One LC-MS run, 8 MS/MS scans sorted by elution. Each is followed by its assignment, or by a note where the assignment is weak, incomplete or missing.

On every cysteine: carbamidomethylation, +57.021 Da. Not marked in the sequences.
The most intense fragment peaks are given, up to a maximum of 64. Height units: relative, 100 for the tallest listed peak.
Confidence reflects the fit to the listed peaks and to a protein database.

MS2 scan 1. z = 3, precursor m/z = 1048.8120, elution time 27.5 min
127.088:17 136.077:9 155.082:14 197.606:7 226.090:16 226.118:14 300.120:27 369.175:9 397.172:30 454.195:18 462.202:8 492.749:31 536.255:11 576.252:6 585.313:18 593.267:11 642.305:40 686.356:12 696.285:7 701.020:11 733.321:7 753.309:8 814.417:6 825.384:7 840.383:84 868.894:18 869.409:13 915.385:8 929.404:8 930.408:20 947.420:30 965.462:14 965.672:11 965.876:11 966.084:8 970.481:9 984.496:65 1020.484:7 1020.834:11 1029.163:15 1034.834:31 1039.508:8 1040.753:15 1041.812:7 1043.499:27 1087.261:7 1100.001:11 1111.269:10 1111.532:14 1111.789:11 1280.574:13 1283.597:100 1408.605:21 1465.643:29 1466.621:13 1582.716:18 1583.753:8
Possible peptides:
- GPP(+15.99)GPNGP(+15.99)PGSP(+15.99)GYQGPP(+15.99)GEP(+15.99)GEP(+15.99)GQTGPQGAR | very low, 20%
- GPPGP(+15.99)NGPP(+15.99)GSP(+15.99)GYQGPP(+15.99)GEP(+15.99)GEP(+15.99)GQTGPQGAR | very low, 20%
The site of the modification is ambiguous.
Peak labels for the leading candidate: 127.088 is a2+, 136.077 is immonium Y, 155.082 is b2+, 226.118 is internal PQ, 300.120 is internal P(+15.99)GE, 397.172 is internal PP(+15.99)GE, 462.202 is internal P(+15.99)GYQ, 492.749 is y10++, 536.255 is b6+, 576.252 is b7-NH3+, 585.313 is y6+, 593.267 is b7+, 642.305 is y13++, 686.356 is y7+, 814.417 is y8+, 840.383 is y17++, 868.894 is y18++, 929.404 is b11-H2O+, 930.408 is b11-NH3+, 947.420 is b11+, 984.496 is y10+, 1280.574 is b14+, 1283.597 is y13+, 1408.605 is b15+, 1465.643 is b16+, 1582.716 is y16+

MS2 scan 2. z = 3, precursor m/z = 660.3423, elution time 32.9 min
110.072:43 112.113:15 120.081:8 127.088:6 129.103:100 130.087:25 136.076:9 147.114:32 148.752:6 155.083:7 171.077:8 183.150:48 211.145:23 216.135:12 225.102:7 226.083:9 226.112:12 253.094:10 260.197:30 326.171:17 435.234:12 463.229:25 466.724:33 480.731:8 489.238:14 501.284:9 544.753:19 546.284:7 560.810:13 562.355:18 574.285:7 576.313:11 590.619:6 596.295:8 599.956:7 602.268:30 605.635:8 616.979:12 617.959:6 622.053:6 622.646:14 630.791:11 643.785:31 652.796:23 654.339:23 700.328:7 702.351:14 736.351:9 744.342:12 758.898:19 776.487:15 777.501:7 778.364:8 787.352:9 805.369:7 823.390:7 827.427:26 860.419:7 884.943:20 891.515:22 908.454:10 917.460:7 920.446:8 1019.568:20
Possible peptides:
- (+26.02)-LADHICSHQDTISSKLK | fairly high, 85%
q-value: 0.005
Peak labels: 110.072 is immonium H, 112.113 is a1+, 129.103 is y1-H2O+, 130.087 is y1-NH3+, 147.114 is y1+, 183.150 is a2+, 211.145 is b2+, 216.135 is internal SK, 225.102 is internal SH, 253.094 is internal DH, 260.197 is y2+, 326.171 is b3+, 435.234 is a4+, 463.229 is b4+, 480.731 is b8++, 501.284 is y9-H2O++, 544.753 is b9++, 562.355 is y5+, 576.313 is b5+, 602.268 is b10++, 643.785 is b11-H2O++, 652.796 is b11++, 654.339 is parent-H2O+++, 700.328 is b12-H2O++, 702.351 is y12++, 736.351 is b6+, 744.342 is b13-NH3++, 758.898 is y13++, 776.487 is y7+, 787.352 is b14-H2O++, 805.369 is b7-H2O+, 823.390 is b7+, 827.427 is y14++, 860.419 is b15++, 884.943 is y15++, 891.515 is y8+, 908.454 is b16-NH3++, 920.446 is y16++, 1019.568 is y9+

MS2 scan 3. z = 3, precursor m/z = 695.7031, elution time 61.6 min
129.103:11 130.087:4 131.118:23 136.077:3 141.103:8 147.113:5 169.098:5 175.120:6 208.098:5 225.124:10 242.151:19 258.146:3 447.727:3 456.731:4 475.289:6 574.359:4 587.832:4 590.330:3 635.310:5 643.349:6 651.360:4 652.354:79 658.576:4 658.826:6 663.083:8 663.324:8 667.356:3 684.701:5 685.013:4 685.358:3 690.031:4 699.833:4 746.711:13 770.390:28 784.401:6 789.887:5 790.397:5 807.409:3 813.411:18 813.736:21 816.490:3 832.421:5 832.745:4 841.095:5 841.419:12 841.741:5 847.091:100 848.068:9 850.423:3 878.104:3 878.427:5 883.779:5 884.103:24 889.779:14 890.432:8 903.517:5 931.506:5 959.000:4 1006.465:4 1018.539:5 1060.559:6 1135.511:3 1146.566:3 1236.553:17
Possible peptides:
- (+26.02)-AAEDRSKQLEDELVSLQK | very low, 35%
Peak labels: 129.103 is y1-H2O+, 130.087 is y1-NH3+, 141.103 is a2+, 147.113 is y1+, 169.098 is b2+, 258.146 is y2-NH3+, 447.727 is b8-H2O++, 456.731 is b8++, 475.289 is y4+, 574.359 is y5+, 635.310 is b11++, 651.360 is y11++, 690.031 is parent-NH3+++, 699.833 is b12++, 784.401 is b7+, 816.490 is y7+, 931.506 is y8+, 959.000 is y16++, 1060.559 is y9+

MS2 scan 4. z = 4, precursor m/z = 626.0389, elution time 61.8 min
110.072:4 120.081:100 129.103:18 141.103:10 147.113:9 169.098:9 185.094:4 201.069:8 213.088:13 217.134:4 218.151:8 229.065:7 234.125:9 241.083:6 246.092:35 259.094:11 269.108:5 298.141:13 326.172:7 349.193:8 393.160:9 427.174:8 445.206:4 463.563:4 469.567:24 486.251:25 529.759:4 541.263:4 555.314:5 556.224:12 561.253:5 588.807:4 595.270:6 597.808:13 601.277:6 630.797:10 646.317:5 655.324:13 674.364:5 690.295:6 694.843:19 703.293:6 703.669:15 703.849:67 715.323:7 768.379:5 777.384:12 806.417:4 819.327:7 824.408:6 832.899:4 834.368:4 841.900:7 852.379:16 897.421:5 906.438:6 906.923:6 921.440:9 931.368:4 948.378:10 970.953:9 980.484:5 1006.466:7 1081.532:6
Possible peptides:
- MNFPAEEEFPDLTKHNN(+0.98)HMAK | fairly high, 90%
- MNFPAEEEFPDLTKHN(+0.98)NHMAK | very low, 5%
The site of the modification is ambiguous.
Molecular formula: C109H161N29O35S2
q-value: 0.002
Peak labels for the leading candidate: 110.072 is immonium H, 120.081 is immonium F, 129.103 is y1-H2O+, 141.103 is internal PA-CO, 147.113 is y1+, 169.098 is internal PA, 185.094 is internal PD-CO, 213.088 is internal PD, 218.151 is y2+, 229.065 is b2-NH3+, 241.083 is internal EE-H2O, 246.092 is b2+, 259.094 is internal EE, 269.108 is internal HM, 298.141 is internal PAE, 326.172 is internal PDL, 349.193 is y3+, 393.160 is b3+, 469.567 is y12+++, 486.251 is y4+, 541.263 is y9++, 555.314 is internal PDLTK, 556.224 is internal PAEEE, 561.253 is b5+, 588.807 is y10-H2O++, 597.808 is y10++, 601.277 is y5+, 646.317 is y11-H2O++, 655.324 is y11++, 690.295 is b6+, 694.843 is y12-H2O++, 703.293 is internal PAEEEF, 703.669 is y18+++, 703.849 is y12++, 715.323 is y6+, 768.379 is y13-H2O++, 777.384 is y13++, 819.327 is b7+, 832.899 is y14-H2O++, 841.900 is y14++, 852.379 is y7+, 897.421 is y15-H2O++, 906.438 is y15++, 948.378 is b8+, 970.953 is y16++, 980.484 is y8+, 1006.466 is y17++, 1081.532 is y9+

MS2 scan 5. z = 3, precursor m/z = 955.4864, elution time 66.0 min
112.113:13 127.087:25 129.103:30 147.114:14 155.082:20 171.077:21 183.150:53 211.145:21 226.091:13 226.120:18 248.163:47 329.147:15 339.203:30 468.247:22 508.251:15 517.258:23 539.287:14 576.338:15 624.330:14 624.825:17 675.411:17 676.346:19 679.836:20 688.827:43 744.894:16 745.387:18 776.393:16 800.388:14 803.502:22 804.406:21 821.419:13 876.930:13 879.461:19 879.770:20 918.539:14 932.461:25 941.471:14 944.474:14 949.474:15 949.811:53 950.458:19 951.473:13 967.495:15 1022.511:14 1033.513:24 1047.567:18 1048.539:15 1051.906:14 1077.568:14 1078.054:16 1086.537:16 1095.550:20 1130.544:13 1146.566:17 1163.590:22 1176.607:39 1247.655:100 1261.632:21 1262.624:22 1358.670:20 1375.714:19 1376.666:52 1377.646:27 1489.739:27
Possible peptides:
- (+26.02)-ALQEAHQQTLDDLQAEEDKVNTLTK | fairly high, 85%
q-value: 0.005
Peak labels: 129.103 is y1-H2O+, 147.114 is y1+, 183.150 is a2+, 211.145 is b2+, 248.163 is y2+, 329.147 is internal QEA, 339.203 is b3+, 468.247 is b4+, 508.251 is b9-H2O++, 517.258 is b9++, 539.287 is b5+, 576.338 is y5+, 624.330 is y11++, 675.411 is y6+, 676.346 is b6+, 679.836 is y12-NH3++, 688.827 is b12++, 744.894 is y13++, 800.388 is b14-H2O++, 803.502 is y7+, 804.406 is b7+, 918.539 is y8+, 932.461 is b8+, 949.474 is parent-H2O+++, 949.811 is parent-NH3+++, 1022.511 is y18-NH3++, 1033.513 is b9+, 1047.567 is y9+, 1086.537 is y19-NH3++, 1163.590 is y20++, 1176.607 is y10+, 1247.655 is y11+, 1261.632 is b11+, 1358.670 is y12-NH3+, 1375.714 is y12+, 1376.666 is b12+, 1489.739 is b13+

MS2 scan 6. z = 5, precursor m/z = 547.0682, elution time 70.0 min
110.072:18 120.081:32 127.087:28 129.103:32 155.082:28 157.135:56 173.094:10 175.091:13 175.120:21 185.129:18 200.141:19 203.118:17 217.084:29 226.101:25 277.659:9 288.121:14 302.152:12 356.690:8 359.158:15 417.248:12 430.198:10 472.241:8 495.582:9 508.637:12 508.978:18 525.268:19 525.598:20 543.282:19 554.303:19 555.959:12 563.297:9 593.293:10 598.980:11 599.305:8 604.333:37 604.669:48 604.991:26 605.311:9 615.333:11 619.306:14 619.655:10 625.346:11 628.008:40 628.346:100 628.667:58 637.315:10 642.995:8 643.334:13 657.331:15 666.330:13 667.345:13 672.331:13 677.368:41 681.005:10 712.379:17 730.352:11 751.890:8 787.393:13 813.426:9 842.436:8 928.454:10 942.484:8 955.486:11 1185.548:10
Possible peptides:
- AITDAAMMAEELK(+43.01)KEQDTSAHLER | very low, 25%
Peak labels: 110.072 is immonium H, 157.135 is a2+, 175.120 is y1+, 185.129 is b2+, 277.659 is y4++, 288.121 is internal TDA, 356.690 is y6++, 359.158 is internal TDAA, 417.248 is y3+, 472.241 is b5+, 495.582 is y12+++, 525.268 is b6-H2O+, 543.282 is b6+, 554.303 is y4+, 619.306 is y15+++, 625.346 is y5+, 642.995 is y16+++, 643.334 is y16+++ isotope, 657.331 is y11++, 712.379 is y6+, 730.352 is y18+++, 813.426 is y7+, 928.454 is y8+, 1185.548 is y10+

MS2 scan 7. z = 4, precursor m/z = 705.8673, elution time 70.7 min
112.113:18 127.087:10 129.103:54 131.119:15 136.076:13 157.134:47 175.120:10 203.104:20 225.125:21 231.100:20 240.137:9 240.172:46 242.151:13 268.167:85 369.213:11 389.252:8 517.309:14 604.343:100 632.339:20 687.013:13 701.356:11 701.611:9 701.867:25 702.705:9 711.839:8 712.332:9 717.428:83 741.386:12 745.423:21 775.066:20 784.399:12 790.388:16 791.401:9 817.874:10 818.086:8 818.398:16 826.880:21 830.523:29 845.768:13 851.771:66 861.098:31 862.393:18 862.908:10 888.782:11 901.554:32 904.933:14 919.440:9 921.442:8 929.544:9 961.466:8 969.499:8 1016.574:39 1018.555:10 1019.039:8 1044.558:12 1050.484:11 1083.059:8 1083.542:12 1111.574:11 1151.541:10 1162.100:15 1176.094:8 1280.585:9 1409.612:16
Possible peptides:
- (+26.02)-LQTETGEYSRQVEEKDALISQLTR | medium, 70%
Peak labels: 112.113 is a1+, 136.076 is immonium Y, 175.120 is y1+, 203.104 is internal TE-CO, 231.100 is internal TE, 240.172 is a2+, 242.151 is internal QL, 268.167 is b2+, 369.213 is b3+, 389.252 is y3+, 517.309 is y4+, 604.343 is y5+, 701.356 is parent-H2O++++, 701.611 is parent-NH3++++, 701.867 is parent-NH3++++ isotope, 717.428 is y6+, 741.386 is y19+++, 775.066 is y20+++, 818.086 is y21+++, 830.523 is y7+, 851.771 is y22+++, 901.554 is y8+, 1016.574 is y9+, 1018.555 is y17++, 1083.059 is y18++, 1111.574 is y19++, 1162.100 is y20++

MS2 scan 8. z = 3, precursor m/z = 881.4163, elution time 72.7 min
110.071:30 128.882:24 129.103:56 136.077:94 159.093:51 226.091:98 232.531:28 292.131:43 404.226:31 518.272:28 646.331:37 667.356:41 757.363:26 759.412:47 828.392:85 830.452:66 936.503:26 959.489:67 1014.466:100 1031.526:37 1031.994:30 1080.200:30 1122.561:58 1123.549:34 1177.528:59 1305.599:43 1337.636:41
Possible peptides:
- (+26.02)-SSRAEAEAWYQSQYEALQNTAGR | low, 40%
Peak labels: 136.077 is immonium Y, 159.093 is immonium W, 292.131 is internal YQ, 404.226 is y4+, 518.272 is y5+, 646.331 is y6+, 759.412 is y7+, 828.392 is b8+, 830.452 is y8+, 959.489 is y9+, 1014.466 is b9+, 1122.561 is y10+, 1177.528 is b10+, 1305.599 is b11+, 1337.636 is y12+

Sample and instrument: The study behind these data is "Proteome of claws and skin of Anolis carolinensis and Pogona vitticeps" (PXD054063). Species in the dataset: Anolis carolinensis and Pogona vitticeps. Tissue lysed in urea/thiourea/CHAPSO/DTT at 70 °C, homogenized, reduced, alkylated, SP3 bead cleanup, trypsin/LysC digestion, SPE; nano-LC Ultimate 3000 with Orbitrap Exploris 480 and FAIMS. Sample conditions: material: back skin. Digestion enzyme: trypsin. The measurements used Orbitrap Exploris 480 as the mass spectrometer and HCD for fragmentation.